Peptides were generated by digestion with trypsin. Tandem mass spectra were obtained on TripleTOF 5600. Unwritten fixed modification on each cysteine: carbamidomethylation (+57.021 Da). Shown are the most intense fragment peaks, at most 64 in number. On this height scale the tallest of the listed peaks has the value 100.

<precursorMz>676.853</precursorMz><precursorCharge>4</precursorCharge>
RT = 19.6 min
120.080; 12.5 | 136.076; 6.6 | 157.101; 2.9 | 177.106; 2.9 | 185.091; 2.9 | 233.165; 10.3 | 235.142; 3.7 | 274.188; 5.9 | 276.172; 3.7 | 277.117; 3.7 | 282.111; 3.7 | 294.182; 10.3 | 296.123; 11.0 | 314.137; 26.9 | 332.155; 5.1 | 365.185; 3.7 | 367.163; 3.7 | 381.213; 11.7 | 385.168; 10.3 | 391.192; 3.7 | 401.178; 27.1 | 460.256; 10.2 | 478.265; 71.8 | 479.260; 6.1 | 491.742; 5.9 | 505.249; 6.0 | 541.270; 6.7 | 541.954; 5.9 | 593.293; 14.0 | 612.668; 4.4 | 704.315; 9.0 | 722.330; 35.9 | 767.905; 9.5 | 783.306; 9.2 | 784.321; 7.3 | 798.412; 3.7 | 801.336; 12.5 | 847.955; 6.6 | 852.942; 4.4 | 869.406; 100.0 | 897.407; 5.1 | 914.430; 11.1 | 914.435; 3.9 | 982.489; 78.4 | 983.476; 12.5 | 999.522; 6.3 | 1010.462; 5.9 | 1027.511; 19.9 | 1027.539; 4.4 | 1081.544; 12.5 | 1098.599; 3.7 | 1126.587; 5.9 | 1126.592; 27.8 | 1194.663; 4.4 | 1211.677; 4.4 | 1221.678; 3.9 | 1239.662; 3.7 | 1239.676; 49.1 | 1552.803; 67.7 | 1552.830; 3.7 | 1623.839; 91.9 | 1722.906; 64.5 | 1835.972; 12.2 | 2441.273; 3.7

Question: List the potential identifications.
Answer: ERRDEDLLVLPTDAVLFEDPSFK (prob. 0.99)

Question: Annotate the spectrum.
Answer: 120.08 -> Imm-F | 185.09 -> internal PS | 276.17 -> y2-H2O | 277.12 -> internal FE | 294.18 -> y2 | 296.12 -> internal PTD-H2O | 314.14 -> internal PTD | 381.21 -> y3 | 401.18 -> b6²⁺ | 460.26 -> y4-H2O | 478.27 -> y4 | 491.74 -> y8²⁺ | 505.25 -> b8-H2O²⁺ | 541.95 -> b14³⁺ | 593.29 -> y5 | 612.67 -> b16³⁺ | 704.32 -> y6-H2O | 722.33 -> y6 | 767.91 -> b13-H2O²⁺ | 784.32 -> b6-NH3 | 801.34 -> b6 | 852.94 -> b15-H2O²⁺ | 869.41 -> y7 | 897.41 -> b7-NH3 | 914.44 -> b7 | 982.49 -> y8 | 999.52 -> a8 | 1027.51 -> b8 | 1081.54 -> y9 | 1098.60 -> a9 | 1126.59 -> b9 | 1211.68 -> a10 | 1221.68 -> b10-H2O | 1239.68 -> b10 | 1552.80 -> b13 | 1623.84 -> b14 | 1722.91 -> b15 | 1835.97 -> b16

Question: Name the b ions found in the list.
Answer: b6, b7, b8, b9, b10, b13, b14, b15 and b16.

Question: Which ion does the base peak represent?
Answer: The peak at m/z 869.406 is the ion y7, which here means the last 7 residues (FEDPSFK), charge 1+.

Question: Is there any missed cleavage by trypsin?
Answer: Cleavage did not occur after R2 and R3; the total is 2.